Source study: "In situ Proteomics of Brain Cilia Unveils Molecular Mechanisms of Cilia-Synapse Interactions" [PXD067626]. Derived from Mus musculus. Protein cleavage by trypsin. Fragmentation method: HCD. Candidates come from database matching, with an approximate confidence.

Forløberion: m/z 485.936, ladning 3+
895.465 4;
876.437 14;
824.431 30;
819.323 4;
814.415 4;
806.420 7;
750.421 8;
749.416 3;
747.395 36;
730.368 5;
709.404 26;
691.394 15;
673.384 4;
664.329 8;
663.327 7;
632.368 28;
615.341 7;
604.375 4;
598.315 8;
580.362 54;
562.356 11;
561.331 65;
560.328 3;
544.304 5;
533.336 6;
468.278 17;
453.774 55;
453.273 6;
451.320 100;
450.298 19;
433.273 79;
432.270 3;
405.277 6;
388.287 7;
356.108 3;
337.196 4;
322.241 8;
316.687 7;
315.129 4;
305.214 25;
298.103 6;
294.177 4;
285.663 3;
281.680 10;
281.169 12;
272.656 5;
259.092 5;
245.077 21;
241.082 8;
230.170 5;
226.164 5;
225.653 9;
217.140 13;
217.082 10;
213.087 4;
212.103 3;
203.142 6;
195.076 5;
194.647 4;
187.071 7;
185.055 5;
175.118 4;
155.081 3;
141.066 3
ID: (+304.21)-QQADEEK(+304.21) (prob. 99%)
Modified residues: a TMTpro tag on the N-terminus and a TMTpro tag on K7; Chemical formula: C49[13C]14H104N12[15N]4O22; Bonds covered: 6 of 6; Protein match: Calcium channel flower homolog (Cacfd1, Q8BG21); Precursor neutral mass: 1454.786 Da; Residues the ladder does not order: none
Matched peaks:
y(1) +K(+304.21): 451.32
y(1)++: 226.16
y(2) +E: 580.36
y(3) +E: 709.40
y(4) +D: 824.43
y(5) +A: 895.47
b(1) +(+304.21)-Q: 433.27
b(2) +Q: 561.33
b(3) +A: 632.37
b(4) +D: 747.40
b(5) +E: 876.44
y(2)-H2O: 562.36
y(2)-H2O++: 281.68
y(3)-H2O: 691.39
y(4)-H2O: 806.42
b(2)-NH3: 544.30
b(3)-NH3: 615.34
b(4)-NH3: 730.37
a(1): 405.28
a(2): 533.34
a(3): 604.38
internal AD: 187.07
internal DE-CO: 217.08
internal EE-H2O: 241.08
internal DE: 245.08
internal EE: 259.09
internal QAD: 315.13
intact tag: 305.21